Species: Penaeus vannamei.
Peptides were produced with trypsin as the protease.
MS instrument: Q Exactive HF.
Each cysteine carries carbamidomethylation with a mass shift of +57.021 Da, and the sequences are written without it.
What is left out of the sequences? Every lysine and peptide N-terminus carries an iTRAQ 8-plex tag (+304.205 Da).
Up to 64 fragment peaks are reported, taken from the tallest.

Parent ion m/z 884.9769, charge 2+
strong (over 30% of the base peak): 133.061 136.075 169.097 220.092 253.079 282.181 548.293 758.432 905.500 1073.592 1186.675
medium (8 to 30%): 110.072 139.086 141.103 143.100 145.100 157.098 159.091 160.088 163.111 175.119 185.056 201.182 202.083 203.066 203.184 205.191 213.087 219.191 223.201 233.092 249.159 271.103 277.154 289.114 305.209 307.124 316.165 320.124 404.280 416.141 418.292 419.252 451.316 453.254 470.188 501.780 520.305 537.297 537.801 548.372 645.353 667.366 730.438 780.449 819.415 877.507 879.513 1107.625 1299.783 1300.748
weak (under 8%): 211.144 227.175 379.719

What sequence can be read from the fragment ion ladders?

The 2+ precursor ion, m/z 884.9769, has neutral mass 1767.939 Da.

y series, reading in from the C-terminus, initial value water plus a proton (19.018):
y1 133.061: +114.043 = N
y2 220.092: +87.031 = S
y3 307.124: +87.032 = S
y4 470.188: +163.064 = Y
Intact peptide (MH+) less the final y ion: 1298.76 = a gap of unknown composition

b series read N-terminus first; origin at a proton (1.007):
b1 419.252: +418.245 = N with the terminal +304.21
b2 548.293: +129.041 = E
b3 645.353: +97.060 = P
b4 758.432: +113.079 = L/I
b5 905.500: +147.068 = F
b7 1073.592: +168.092 = a gap that fits A + P (order open)
b8 1186.675: +113.083 = L/I

b 1186.675 plus y 470.188 differs from the neutral mass plus two protons by 113.09 = L/I

Reading, N- to C-terminus: NEPLF(168.092 Da)LLYSSN (unresolved stretches are given as masses). Leu and Ile weigh the same, so both are written L.

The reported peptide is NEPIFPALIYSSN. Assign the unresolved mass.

The gap of 168.092 is PA, calculated 168.090.
The whole peptide comes to 1767.935 Da, against 1767.939 measured.

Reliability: confident
Annotated peaks: {"b5": 905.500, "b7": 1073.592, "immonium Y": 136.075, "b2": 548.293, "b4": 758.432, "b8": 1186.675, "y2": 220.092, "y1": 133.061, "PAL internal": 282.181, "PA internal": 169.097, "b1": 419.252, "y3": 307.124, "y2-H2O": 202.083, "a5": 877.507, "y2-NH3": 203.066, "FPA internal": 316.165, "b3": 645.353, "IY internal": 277.154, "IY-CO internal": 249.159, "a2": 520.305, "a4": 730.438, "PA-CO internal": 141.103, "y3-H2O": 289.114, "y4": 470.188, "PI internal": 211.144, "LI internal": 227.175}